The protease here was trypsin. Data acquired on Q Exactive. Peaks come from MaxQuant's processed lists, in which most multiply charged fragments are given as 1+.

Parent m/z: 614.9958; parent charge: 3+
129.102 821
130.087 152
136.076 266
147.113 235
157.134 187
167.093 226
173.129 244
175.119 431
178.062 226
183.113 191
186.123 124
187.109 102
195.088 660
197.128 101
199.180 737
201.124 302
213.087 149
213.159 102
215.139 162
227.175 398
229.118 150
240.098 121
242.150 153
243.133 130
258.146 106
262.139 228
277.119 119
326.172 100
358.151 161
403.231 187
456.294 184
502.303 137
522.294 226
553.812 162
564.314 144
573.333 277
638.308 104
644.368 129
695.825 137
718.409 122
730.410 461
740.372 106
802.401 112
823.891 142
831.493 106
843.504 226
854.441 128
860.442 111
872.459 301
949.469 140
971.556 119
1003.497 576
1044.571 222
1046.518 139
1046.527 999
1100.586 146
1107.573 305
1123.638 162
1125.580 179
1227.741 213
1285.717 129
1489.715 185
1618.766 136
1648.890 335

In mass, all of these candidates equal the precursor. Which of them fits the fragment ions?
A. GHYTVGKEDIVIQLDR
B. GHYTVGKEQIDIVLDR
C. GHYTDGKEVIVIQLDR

B, i.e. GHYTVGKEQIDIVLDR. Matched b and y ions: 9 for A, 11 for B and 6 for C.

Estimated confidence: confident
Peak labels:
y_1	175.12
y_3	403.23
y_4	502.30
y_6	730.41
y_7	843.50
y_8	971.56
y_9	1100.59
y_11	1285.72
y_14	1648.89
b_2	195.09
b_3	358.15
a_2	167.09
int. TVG	258.15
Imm-Y	136.08